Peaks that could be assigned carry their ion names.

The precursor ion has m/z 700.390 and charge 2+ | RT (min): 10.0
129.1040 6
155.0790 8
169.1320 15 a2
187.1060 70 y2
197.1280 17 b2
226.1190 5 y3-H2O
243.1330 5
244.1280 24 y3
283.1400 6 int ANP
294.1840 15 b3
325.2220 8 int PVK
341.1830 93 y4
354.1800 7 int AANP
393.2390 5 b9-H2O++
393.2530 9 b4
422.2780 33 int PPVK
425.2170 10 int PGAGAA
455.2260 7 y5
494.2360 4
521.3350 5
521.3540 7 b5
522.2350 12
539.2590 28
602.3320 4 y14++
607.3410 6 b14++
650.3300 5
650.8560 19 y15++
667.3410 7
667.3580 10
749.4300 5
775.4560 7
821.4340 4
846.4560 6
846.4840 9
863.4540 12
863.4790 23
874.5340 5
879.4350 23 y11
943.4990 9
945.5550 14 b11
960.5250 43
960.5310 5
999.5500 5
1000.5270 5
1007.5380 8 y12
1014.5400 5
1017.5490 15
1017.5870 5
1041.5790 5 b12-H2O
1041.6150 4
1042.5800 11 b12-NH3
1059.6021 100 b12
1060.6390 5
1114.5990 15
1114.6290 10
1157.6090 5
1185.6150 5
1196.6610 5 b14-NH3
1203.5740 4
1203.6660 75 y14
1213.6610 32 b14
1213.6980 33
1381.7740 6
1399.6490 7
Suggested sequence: VPPVKPGAGAANPGPA
Certainty: 0.99
Mods: none; Formula: C63H102N18O18; Monoisotopic mass: 1398.7619 Da; Share of listed intensity explained: 64%; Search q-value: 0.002; Protein match: Disintegrin and metalloproteinase domain-containing protein 8 (ADAM8, P78325); Location: 783-798; Order not fixed by the main ion series: P6-A11, P15-A16

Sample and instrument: Organism of origin: Homo sapiens. The sample: run type: fraction series; strain: IHW09090; material: HLA-homozygous B lymphoblastoid cells; medium: RPMI with 15% fetal bovine serum and sodium pyruvate; extract: HLA-DQ-bound peptides (SPVL3 antibody affinity eluate); fraction: RP-HPLC fraction 16. Digestion: none; peptides measured without protease treatment. Run on TripleTOF 5600.